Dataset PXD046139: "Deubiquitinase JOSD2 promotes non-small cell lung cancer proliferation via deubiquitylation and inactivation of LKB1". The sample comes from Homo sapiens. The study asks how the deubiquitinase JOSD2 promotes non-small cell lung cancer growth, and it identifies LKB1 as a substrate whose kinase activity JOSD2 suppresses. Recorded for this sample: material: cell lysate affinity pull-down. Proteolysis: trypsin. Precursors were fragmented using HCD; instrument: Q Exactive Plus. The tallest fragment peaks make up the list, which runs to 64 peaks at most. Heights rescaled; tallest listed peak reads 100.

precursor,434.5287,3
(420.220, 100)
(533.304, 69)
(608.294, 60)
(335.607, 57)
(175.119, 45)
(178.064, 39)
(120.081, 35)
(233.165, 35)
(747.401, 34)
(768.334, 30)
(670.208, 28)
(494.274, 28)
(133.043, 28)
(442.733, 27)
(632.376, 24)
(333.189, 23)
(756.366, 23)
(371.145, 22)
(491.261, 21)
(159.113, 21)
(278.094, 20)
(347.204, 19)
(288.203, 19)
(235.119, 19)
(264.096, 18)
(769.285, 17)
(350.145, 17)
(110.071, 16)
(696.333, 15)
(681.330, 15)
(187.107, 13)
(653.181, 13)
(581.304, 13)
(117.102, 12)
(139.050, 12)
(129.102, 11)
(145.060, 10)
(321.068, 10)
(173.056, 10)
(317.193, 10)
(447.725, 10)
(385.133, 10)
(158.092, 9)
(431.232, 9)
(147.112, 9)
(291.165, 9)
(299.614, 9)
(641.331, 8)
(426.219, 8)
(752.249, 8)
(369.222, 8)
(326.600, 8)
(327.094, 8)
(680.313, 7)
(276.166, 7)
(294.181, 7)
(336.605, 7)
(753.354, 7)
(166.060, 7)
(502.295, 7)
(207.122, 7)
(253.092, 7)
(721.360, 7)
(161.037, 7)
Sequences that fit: {"C[+57.0215]C[+57.0215]PHDVLSGTR": "almost certain, 99%"}
Mods: carbamidomethylation on C1 and carbamidomethylation on C2 | Chemical formula: C51H84N18O18S2 | Theoretical neutral mass: 1300.5652 Da | Bond coverage: 9 of 10 | Specificity: one end was not made by the enzyme
Annotation: 110.07 -> Imm-H | 133.04 -> a_1 | 145.06 -> int SG | 158.09 -> y_1-NH3 | 175.12 -> y_1 | 207.12 -> int PH-CO | 235.12 -> int PH | 253.09 -> int HD | 276.17 -> y_2 | 278.09 -> b_4^2 | 321.07 -> b_2 | 326.60 -> b_5-H2O^2 | 333.19 -> y_3 | 335.61 -> b_5^2 | 350.15 -> int PHD | 420.22 -> y_4 | 442.73 -> y_8^2 | 491.26 -> y_9^2 | 533.30 -> y_5 | 632.38 -> y_6 | 670.21 -> b_5 | 747.40 -> y_7